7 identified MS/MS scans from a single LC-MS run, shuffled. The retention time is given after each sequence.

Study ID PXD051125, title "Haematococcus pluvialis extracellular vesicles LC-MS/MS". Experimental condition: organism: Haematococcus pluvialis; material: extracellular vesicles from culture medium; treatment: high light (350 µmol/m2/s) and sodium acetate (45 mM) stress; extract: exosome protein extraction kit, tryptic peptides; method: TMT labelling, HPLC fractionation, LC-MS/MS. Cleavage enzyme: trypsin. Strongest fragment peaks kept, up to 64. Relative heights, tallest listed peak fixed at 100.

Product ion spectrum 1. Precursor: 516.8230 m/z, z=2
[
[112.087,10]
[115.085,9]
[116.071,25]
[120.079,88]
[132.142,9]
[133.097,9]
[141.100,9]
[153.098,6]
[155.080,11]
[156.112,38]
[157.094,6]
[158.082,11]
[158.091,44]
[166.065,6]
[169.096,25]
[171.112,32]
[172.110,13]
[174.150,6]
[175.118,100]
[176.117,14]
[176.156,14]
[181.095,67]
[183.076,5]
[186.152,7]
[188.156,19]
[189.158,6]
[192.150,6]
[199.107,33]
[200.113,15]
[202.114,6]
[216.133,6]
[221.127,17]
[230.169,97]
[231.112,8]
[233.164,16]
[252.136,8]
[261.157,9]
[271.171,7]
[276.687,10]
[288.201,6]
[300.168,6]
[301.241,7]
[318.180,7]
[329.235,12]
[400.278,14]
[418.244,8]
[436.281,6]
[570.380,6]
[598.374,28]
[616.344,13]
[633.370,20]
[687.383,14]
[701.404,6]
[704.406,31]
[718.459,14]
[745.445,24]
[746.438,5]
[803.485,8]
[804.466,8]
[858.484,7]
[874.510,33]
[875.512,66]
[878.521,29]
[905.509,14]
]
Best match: [+229.1629]-VAPTFLR
Estimated confidence: very likely
Interpreted peaks: {"immonium R-NH3": 112.087, "immonium F": 120.079, "y_1-NH3": 158.091, "y_1": 175.118, "cleaved tag": 230.169, "y_2-NH3": 271.171, "y_2": 288.201, "a_1": 301.241, "b_1": 329.235, "b_2": 400.278, "y_3-NH3": 418.244, "a_4": 570.380, "b_4": 598.374, "y_5-NH3": 616.344, "y_5": 633.370, "y_6-NH3": 687.383, "y_6": 704.406, "b_5": 745.445}
Eluted at 36.0 min

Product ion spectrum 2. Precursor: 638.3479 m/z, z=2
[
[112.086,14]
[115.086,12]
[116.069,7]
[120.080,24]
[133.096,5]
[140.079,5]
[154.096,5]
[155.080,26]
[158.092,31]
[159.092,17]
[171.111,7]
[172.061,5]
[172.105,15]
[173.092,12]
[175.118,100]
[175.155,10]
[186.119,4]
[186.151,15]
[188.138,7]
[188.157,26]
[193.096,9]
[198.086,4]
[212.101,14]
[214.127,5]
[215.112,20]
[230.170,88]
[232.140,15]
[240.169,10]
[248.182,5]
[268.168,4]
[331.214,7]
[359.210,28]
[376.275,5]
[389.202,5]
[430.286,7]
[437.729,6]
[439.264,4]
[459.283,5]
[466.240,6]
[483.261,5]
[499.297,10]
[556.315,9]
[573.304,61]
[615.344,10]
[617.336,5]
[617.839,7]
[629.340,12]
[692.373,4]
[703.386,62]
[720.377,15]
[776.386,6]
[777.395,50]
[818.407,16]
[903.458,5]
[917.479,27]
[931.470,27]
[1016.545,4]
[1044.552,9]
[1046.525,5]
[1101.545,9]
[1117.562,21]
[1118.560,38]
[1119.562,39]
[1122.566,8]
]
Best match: [+229.1629]-EVDFGPGIGR
Estimated confidence: near certain
Interpreted peaks: {"immonium R-NH3": 112.086, "immonium F": 120.080, "int GP": 155.080, "y_1-NH3": 158.092, "int GI": 171.111, "y_1": 175.118, "int GPG": 212.101, "y_2-H2O": 214.127, "y_2-NH3": 215.112, "cleaved tag": 230.170, "y_2": 232.140, "a_1": 331.214, "b_1": 359.210, "a_2": 430.286, "y_5": 499.297, "y_6": 556.315, "b_3": 573.304, "p-H2O++": 629.340, "y_7": 703.386, "b_4": 720.377, "b_5": 777.395, "y_8": 818.407, "y_9": 917.479, "b_7": 931.470, "b_8": 1044.552}
Eluted at 35.0 min

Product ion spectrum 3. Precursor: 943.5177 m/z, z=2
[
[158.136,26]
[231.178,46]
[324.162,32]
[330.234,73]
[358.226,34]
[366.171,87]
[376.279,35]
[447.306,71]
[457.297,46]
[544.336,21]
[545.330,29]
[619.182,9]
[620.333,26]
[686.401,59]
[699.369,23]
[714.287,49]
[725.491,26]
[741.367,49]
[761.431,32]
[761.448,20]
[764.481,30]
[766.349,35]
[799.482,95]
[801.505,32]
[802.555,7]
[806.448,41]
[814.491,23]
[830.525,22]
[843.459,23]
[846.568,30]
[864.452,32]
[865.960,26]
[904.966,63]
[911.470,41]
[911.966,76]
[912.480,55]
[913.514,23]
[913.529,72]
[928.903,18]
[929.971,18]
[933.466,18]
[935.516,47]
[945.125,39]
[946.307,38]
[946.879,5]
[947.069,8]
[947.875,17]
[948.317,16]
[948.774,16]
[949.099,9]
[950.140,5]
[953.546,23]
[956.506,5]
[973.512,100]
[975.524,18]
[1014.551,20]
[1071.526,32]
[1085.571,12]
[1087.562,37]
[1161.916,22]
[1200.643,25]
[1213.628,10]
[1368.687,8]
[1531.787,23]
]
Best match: [+229.1629]-QVSAALNPDNEAAK[+229.1629]
Estimated confidence: near certain
Interpreted peaks: {"a_1": 330.234, "b_1": 358.226, "y_1": 376.279, "y_2": 447.306, "b_2": 457.297, "b_3": 544.336, "b_5": 686.401, "y_5": 761.431, "b_6": 799.482, "b_7": 913.529, "y_7-NH3": 956.506, "y_7": 973.512, "y_8": 1087.562, "y_9": 1200.643, "b_11": 1368.687}
Eluted at 27.9 min

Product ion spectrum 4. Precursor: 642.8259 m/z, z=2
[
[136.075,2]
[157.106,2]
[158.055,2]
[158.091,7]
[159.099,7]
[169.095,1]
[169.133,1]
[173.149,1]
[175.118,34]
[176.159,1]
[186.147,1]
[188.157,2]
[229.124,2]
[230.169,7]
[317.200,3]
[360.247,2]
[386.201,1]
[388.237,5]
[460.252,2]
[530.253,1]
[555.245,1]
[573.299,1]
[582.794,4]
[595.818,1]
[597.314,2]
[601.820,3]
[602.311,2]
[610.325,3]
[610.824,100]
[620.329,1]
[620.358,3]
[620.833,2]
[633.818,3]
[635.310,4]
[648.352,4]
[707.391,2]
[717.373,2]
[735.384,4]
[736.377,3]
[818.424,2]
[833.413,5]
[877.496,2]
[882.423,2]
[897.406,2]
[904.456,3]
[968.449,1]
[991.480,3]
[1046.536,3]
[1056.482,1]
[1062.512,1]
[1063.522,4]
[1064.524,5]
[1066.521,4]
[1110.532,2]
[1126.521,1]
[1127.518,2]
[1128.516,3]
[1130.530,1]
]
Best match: [+229.1629]-SAPYSM[+15.9949]IDR
Estimated confidence: near certain
Interpreted peaks: {"immonium Y": 136.075, "y_1-H2O": 157.106, "y_1-NH3": 158.091, "y_1": 175.118, "cleaved tag": 230.169, "b_1": 317.200, "a_2": 360.247, "y_3-NH3": 386.201, "b_2": 388.237, "y_5-CH4SO": 573.299, "p-CH4SO++": 610.824, "a_4": 620.358, "p-H2O++": 633.818, "b_4": 648.352, "a_5": 707.391, "b_5-H2O": 717.373, "b_5": 735.384, "b_6-CH4SO": 818.424, "y_7-CH4SO": 833.413, "b_6": 882.423, "y_7": 897.406, "y_8": 968.449, "b_8-CH4SO": 1046.536, "b_8": 1110.532}
Eluted at 21.7 min

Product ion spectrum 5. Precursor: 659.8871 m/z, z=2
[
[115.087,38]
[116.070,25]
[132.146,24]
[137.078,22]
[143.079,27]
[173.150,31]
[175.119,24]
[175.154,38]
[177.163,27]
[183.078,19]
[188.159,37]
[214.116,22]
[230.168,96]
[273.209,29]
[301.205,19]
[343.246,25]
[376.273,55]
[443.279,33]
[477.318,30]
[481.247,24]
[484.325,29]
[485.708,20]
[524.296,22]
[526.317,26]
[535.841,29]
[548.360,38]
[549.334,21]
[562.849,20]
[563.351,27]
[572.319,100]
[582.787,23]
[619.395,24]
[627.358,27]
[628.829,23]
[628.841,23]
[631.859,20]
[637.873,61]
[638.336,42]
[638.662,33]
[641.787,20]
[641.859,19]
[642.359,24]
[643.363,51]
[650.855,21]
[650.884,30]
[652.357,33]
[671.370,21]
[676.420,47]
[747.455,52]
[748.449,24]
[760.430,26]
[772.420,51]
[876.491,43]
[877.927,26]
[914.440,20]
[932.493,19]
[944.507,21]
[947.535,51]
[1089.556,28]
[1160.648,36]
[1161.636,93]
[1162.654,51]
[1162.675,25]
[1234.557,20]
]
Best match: [+229.1629]-AAAEAGAATK[+229.1629]
Estimated confidence: near certain
Interpreted peaks: {"cleaved tag": 230.168, "a_1": 273.209, "b_1": 301.205, "y_1": 376.273, "b_3": 443.279, "y_2": 477.318, "y_3": 548.360, "b_4": 572.319, "y_4": 619.395, "b_5": 643.363, "p-H2O++": 650.884, "y_5": 676.420, "y_6": 747.455, "y_7": 876.491, "y_8": 947.535}
Eluted at 16.3 min

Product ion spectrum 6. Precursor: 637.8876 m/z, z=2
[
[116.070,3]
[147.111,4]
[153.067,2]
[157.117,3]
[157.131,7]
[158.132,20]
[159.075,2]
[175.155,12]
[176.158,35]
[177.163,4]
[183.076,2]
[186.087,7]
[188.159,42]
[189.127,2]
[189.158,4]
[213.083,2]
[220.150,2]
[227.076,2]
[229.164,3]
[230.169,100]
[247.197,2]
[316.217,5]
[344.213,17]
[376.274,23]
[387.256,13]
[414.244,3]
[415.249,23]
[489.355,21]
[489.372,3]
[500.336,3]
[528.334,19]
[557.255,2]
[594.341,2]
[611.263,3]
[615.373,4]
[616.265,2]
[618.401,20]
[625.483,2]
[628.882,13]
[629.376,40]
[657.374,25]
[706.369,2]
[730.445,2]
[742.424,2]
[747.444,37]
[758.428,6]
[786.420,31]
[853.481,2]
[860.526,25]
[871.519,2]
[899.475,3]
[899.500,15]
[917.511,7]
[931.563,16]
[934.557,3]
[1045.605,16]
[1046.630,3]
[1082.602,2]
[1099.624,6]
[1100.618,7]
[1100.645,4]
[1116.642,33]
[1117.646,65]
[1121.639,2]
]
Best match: [+229.1629]-NALEEIK[+229.1629]
Estimated confidence: near certain
Interpreted peaks: {"cleaved tag": 230.169, "a_1": 316.217, "b_1": 344.213, "y_1": 376.274, "a_2": 387.256, "b_2": 415.249, "y_2": 489.355, "a_3": 500.336, "b_3": 528.334, "y_3": 618.401, "p-H2O++": 628.882, "p-NH3++": 629.376, "b_4": 657.374, "y_4": 747.444, "b_5": 786.420, "y_5": 860.526, "b_6": 899.500, "y_6": 931.563}
Eluted at 33.1 min

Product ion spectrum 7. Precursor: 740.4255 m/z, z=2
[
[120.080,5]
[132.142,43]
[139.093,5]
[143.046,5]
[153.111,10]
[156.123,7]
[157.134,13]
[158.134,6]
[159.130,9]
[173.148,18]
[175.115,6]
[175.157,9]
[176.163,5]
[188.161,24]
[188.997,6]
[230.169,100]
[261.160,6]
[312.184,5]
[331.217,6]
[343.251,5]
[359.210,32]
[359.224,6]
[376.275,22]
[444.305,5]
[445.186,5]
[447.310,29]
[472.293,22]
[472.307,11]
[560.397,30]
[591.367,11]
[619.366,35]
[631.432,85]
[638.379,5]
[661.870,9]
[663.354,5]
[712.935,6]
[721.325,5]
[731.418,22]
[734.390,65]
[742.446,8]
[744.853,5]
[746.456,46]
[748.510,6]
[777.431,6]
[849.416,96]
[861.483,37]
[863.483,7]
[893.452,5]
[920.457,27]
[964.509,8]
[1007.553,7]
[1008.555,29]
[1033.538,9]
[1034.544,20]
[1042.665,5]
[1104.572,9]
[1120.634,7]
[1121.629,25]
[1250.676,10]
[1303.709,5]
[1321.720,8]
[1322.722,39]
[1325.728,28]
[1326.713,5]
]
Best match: [+229.1629]-ELFDDALAK[+229.1629]
Estimated confidence: near certain
Interpreted peaks: {"immonium F": 120.080, "cleaved tag": 230.169, "int LF": 261.160, "a_1": 331.217, "b_1": 359.210, "y_1": 376.275, "a_2": 444.305, "y_2": 447.310, "b_2": 472.293, "y_3": 560.397, "a_3": 591.367, "b_3": 619.366, "y_4": 631.432, "p-H2O++": 731.418, "b_4": 734.390, "y_5": 746.456, "b_5": 849.416, "y_6": 861.483, "b_6": 920.457, "y_7": 1008.555, "b_7": 1033.538, "b_8": 1104.572, "y_8": 1121.629}
Eluted at 46.1 min